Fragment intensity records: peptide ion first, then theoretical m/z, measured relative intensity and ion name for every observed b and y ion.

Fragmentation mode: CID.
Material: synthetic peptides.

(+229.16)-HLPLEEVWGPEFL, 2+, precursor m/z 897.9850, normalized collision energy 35
480.31:18% b2+
505.27:36% y4+
524.31:9% b7++
562.29:27% y5+
617.35:18% b8++
645.86:27% b9++
694.38:9% b10++
748.37:45% y6+
758.90:91% b11++
819.49:27% b5+
832.44:91% b12++
847.43:27% y7+
948.54:27% b6+
1047.60:91% b7+
1233.68:100% b8+
1290.70:36% b9+
1315.66:9% y11+

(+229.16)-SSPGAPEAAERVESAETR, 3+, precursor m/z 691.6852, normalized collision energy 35
276.17:37% y2+
317.20:4% b1+
404.23:7% b2+
405.21:2% y3+
474.25:14% y8++
476.25:2% y4+
558.31:3% b4+
563.28:15% y5+
574.29:1% y10++
609.81:41% y11++
629.35:22% b5+
641.83:11% b11++
674.33:3% y12++
722.85:4% y13++
755.89:27% b13++
758.37:2% y14++
786.88:2% y15++
791.39:7% y7+
799.40:5% b14++
834.92:29% b15++
855.44:17% b7+
878.93:6% y17++
899.44:100% b16++
926.48:3% b8+
949.97:9% b17++
997.52:2% b9+
1126.56:5% b10+

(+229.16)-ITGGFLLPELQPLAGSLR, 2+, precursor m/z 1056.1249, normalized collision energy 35
343.25:6% b1+
432.26:2% y4+
444.30:5% b2+
501.32:4% b3+
503.29:2% y5+
558.34:7% b4+
705.41:23% b5+
713.43:18% y7+
818.50:47% b6+
841.49:6% y8+
885.00:2% y17++
931.58:76% b7+
954.57:15% y9+
1028.63:9% b8+
1083.62:2% y10+
1157.68:11% b9+
1180.67:100% y11+
1270.76:6% b10+
1293.75:27% y12+
1398.82:14% b11+
1406.84:19% y13+
1553.91:5% y14+
1608.96:3% b13+
1610.93:5% y15+
1667.95:11% y16+
1679.99:2% b14+
1737.01:2% b15+
1769.00:23% y17+
1824.05:1% b16+
1937.13:2% b17+

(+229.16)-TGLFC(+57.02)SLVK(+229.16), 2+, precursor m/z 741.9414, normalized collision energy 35
331.22:27% b1+
376.28:100% y1+
388.24:40% b2+
475.34:59% y2+
501.32:76% b3+
588.43:28% y3+
648.39:61% b4+
675.46:62% y4+
808.42:34% b5+
835.49:84% y5+
895.45:35% b6+
982.56:97% y6+
1008.54:73% b7+
1095.64:17% y7+
1107.61:88% b8+
1152.66:54% y8+